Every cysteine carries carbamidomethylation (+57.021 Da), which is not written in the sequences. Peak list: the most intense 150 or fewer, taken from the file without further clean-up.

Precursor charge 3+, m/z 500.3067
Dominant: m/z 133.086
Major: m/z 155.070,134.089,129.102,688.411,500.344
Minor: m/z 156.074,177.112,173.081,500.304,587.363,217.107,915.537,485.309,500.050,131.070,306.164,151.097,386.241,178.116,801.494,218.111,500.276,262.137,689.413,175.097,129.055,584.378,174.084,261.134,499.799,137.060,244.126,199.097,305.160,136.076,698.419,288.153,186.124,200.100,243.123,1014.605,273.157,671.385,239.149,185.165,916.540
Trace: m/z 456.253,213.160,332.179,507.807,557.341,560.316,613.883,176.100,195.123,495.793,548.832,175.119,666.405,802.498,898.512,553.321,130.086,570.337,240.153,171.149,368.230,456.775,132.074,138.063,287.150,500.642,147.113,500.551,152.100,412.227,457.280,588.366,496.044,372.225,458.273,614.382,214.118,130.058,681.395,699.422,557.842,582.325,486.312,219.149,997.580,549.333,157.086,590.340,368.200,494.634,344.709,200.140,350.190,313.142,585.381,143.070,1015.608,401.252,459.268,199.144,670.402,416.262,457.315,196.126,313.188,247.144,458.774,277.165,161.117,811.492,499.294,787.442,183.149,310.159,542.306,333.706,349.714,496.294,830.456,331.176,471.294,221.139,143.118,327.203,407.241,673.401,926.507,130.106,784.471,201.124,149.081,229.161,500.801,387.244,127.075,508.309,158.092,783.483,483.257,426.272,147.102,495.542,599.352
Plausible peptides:
1) SGKIVVNLTGRLNK (prob. 99%)
Modifications: none; Molecular formula: C65H119N21O19; Precursor error: -0.6 ppm; Protein match: Small ribosomal subunit protein uS8A (RpS15Aa, P48149); Residues: 58-71; Order taken from the database: G2-K3, G10-N13
Annotation: y1-H2O 129.10, y1-NH3 130.09, y1-H2O M+1 130.11, y1 147.11, y2-NH3 244.13, b3 273.16, int. VVN 313.19, int. VNL 327.20, y6++ 344.71, b7++ 349.71, b4-H2O 368.23, b4 386.24, b4 M+1 387.24, y7++ 401.25, int. IVVN 426.27, b9++ 456.78, b9++ M+1 457.28, a5 457.32, y8++ 458.27, y8++ M+1 458.77, y13+++ 471.29, b5 485.31, b5 M+1 486.31, parent-NH3+++ 494.63, parent+++ 500.30, parent+++ M+1 500.64, y9++ 507.81, y9++ M+1 508.31, y10-NH3++ 548.83, y10-NH3++ M+1 549.33, y10++ 557.34, y10++ M+1 557.84, y5-NH3 570.34, b6 584.38, b6 M+1 585.38, y5 587.36, y5 M+1 588.37, y11++ 613.88, y11++ M+1 614.38, y6-H2O 670.40, y6-NH3 671.39, b7-NH3 681.40, y6 688.41, y6 M+1 689.41, b7 698.42, b7 M+1 699.42, y7-H2O 783.48, y7-NH3 784.47, y7 801.49, y7 M+1 802.50, y8-NH3 898.51, y8 915.54, y8 M+1 916.54, y9-NH3 997.58, y9 1014.61, y9 M+1 1015.61

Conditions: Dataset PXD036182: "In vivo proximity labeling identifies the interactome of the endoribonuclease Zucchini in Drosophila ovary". Biological source: Drosophila melanogaster. Conditions of this sample: material: ovary; genotype: transgenic Zucchini-TurboID; treatment: bait: Zucchini-TurboID; extract: streptavidin-enriched biotinylated peptides. Peptides were generated by digestion with trypsin. Instrument used: Orbitrap Eclipse. Fragmentation used: HCD.